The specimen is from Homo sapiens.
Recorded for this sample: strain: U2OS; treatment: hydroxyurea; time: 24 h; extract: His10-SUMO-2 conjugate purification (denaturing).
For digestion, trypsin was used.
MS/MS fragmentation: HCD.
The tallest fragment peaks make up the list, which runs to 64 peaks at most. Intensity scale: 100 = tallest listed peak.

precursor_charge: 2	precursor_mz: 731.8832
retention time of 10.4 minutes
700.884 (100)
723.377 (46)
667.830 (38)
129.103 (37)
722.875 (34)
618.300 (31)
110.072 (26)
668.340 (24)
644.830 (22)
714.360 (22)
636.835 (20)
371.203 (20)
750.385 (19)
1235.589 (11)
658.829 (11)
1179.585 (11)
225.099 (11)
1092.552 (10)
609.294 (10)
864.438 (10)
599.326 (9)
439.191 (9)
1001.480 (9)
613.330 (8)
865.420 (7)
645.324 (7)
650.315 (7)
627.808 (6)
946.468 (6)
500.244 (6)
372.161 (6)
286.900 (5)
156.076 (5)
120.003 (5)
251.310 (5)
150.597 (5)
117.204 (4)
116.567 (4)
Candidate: KVSFHNHLESHK
Posterior probability: 0.99
Chemical formula: C65H99N21O18; Precursor mass error: +2.8 ppm; Cleavages seen: 10 of 11; Organism: Homo sapiens; Residues whose order the peaks leave open: S3-F4
Fragment matches:
m/z 371.203: y3 +SHK
m/z 500.244: y4 +E
m/z 613.330: y5 +L
m/z 750.385: y6 +H
m/z 864.438: y7 +N
m/z 1001.480: y8 +H
m/z 1235.589: y10 +SF
m/z 618.300: y10²⁺
m/z 667.830: y11²⁺ +V
m/z 599.326: b5
m/z 1092.552: b9
m/z 1179.585: b10 +S
m/z 658.829: b11²⁺ +H
m/z 129.103: y1-H2O
m/z 609.294: y10-H2O²⁺
m/z 650.315: b11-NH3²⁺
m/z 722.875: precursor-H2O²⁺
m/z 225.099: int SH
m/z 110.072: H immonium
m/z 723.377: precursor-H2O²⁺ iso1